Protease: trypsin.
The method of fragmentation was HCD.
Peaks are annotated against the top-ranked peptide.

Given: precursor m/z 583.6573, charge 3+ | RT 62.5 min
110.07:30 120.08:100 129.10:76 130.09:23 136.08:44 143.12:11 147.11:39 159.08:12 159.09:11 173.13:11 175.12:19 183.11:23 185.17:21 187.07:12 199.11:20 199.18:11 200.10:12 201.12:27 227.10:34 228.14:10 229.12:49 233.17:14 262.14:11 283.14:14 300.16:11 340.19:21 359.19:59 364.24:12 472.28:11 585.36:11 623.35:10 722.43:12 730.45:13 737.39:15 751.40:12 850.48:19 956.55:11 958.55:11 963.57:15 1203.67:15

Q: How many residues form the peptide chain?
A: It has 15 residues.

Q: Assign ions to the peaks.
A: 110.07 is H immonium, 120.08 is F immonium, 129.10 is y1-H2O, 130.09 is y1-NH3, 147.11 is y1, 159.08 is int. DA-CO, 187.07 is int. DA, 199.11 is int. PE-CO, 200.10 is int. AQ, 201.12 is a2, 227.10 is int. PE, 229.12 is b2, 262.14 is y2, 300.16 is b3, 340.19 is int. PEL, 359.19 is y3, 364.24 is int. IHI, 472.28 is y4, 585.36 is y5, 722.43 is y6

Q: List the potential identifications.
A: LDAQPELFIHIIPDK, probability 0.99